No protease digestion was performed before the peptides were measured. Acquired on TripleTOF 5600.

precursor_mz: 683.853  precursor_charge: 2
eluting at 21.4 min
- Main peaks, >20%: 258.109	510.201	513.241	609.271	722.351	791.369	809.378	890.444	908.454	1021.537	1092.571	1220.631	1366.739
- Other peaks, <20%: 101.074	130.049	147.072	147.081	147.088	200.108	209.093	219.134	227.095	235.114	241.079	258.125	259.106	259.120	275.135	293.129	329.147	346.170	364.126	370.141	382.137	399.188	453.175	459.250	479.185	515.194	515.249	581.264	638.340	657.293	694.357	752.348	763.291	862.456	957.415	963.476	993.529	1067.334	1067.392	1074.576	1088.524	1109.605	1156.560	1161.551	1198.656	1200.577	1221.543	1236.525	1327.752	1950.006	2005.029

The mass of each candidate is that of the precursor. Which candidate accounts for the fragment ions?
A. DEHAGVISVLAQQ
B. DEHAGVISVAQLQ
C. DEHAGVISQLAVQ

Answer: A

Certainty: 99%
Peak identities: 275.135 y2, 346.170 y3, 459.250 y4, 382.137 b3, 453.175 b4, 510.201 b5, 609.271 b6, 722.351 b7, 809.378 b8, 908.454 b9, 1021.537 b10, 1092.571 b11, 1220.631 b12, 130.049 y1-NH3, 258.109 y2-NH3, 329.147 y3-NH3, 364.126 b3-H2O, 791.369 b8-H2O, 890.444 b9-H2O, 1074.576 b11-H2O, 694.357 a7